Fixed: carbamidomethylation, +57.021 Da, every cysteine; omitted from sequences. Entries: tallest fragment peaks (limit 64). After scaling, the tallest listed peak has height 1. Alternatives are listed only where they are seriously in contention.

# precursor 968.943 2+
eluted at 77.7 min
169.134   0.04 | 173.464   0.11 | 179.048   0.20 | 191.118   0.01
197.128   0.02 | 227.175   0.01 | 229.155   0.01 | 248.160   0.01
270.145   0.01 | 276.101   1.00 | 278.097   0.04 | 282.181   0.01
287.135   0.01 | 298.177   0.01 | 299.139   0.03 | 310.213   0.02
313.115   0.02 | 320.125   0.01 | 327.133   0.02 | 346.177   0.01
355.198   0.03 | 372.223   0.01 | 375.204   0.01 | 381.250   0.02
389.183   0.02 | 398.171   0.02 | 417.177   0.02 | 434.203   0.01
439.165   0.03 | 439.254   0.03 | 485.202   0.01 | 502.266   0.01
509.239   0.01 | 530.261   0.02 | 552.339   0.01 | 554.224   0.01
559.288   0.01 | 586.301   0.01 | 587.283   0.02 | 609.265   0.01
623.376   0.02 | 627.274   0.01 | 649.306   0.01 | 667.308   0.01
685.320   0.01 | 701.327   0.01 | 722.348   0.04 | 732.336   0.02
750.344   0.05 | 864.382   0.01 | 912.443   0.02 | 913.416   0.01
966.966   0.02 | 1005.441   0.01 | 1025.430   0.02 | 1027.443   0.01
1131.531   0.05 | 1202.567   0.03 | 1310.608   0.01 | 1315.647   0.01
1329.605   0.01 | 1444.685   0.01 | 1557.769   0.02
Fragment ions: y1 +C at 179.048, y2 +P at 276.101, y3 +Y at 439.165, y5 +LG at 609.265, y9 at 1025.430, b2 +YY at 327.133, b3 +A at 398.171, b4 +S at 485.202, b6 +SI at 685.320, b8 +LN at 912.443, b5-18 at 554.224, b6-18 at 667.308, b12-18 at 1310.608, a2 at 299.139, int. IL at 227.175, int. DGF at 320.125, int. GFLG at 375.204, int. PDGF at 417.177, int. PDGFL at 530.261, int. PDGFLG at 587.283
Peptide call: YYASSILNPDGFLGYPC (0.99)
Mods: only the fixed ones
Measured neutral mass: 1935.871 Da
Termini: one end was not made by the enzyme
Residues the ladder does not order: S5-I6, L7-N8, P9-F12, L13-G14

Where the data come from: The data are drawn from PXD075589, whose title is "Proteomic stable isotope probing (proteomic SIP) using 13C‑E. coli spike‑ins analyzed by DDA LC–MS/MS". The sample: organism: mouse gut microbiome with Escherichia coli spike-in; material: feces peptides spiked with E. coli peptides; treatment: 13C-labeled E. coli peptide spike-in; dose: 2 atom% 13C. Enzyme: trypsin. Fragmentation was carried out by HCD, with Orbitrap Fusion as the instrument.